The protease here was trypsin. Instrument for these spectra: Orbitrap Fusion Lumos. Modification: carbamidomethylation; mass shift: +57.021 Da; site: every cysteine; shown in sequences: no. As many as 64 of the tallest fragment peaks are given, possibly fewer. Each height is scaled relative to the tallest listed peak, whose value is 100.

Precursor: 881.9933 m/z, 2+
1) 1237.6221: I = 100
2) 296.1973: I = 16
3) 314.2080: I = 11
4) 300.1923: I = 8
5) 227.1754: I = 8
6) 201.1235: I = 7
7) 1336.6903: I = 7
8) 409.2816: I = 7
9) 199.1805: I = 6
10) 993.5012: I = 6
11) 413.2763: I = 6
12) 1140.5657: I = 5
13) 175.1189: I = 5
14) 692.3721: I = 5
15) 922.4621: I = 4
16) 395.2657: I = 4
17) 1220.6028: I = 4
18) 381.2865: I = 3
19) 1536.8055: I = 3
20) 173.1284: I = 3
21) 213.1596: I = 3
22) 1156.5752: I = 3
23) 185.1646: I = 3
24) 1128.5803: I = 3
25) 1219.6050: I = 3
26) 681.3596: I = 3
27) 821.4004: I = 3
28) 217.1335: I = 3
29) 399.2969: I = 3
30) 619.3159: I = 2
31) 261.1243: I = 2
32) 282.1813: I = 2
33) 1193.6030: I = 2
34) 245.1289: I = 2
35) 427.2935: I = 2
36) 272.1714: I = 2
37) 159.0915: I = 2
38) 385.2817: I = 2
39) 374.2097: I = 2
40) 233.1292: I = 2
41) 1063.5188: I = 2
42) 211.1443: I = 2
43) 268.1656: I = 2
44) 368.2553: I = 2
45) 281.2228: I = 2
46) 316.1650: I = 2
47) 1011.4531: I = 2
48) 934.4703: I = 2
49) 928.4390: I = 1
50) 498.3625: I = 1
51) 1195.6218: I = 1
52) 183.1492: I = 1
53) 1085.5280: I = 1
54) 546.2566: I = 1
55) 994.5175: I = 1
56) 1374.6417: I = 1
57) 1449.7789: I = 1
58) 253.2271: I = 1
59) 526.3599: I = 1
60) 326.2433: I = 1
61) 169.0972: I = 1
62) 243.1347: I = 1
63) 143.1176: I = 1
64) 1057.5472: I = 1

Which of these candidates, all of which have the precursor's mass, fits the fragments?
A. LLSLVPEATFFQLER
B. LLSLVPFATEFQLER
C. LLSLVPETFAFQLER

LLSLVPFATEFQLER, option B. In terms of matched b and y ions, the counts are 12 for A, 14 for B and 12 for C.

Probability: 99%
Annotation: 1237.62 = y10+, 296.20 = b3-H2O+, 314.21 = b3+, 300.19 = int. SLV, 227.18 = b2+, 201.12 = int. LS, 1336.69 = y11+, 409.28 = b4-H2O+, 199.18 = a2+, 993.50 = y8+, 413.28 = int. LSLV, 1140.57 = y9+, 175.12 = y1+, 692.37 = y5+, 922.46 = y7+, 1220.60 = y10-NH3+, 1536.81 = y13+, 173.13 = int. LS-CO, 213.16 = int. LV, 185.16 = int. LV-CO, 1219.61 = y10-H2O+, 217.13 = int. PF-CO, 399.30 = a4+, 619.32 = y10++, 282.18 = int. SLV-H2O, 245.13 = int. PF, 427.29 = b4+, 316.17 = int. PFA, 498.36 = a5+, 546.26 = int. PFATE, 1449.78 = y12+, 526.36 = b5+, 243.13 = int. LE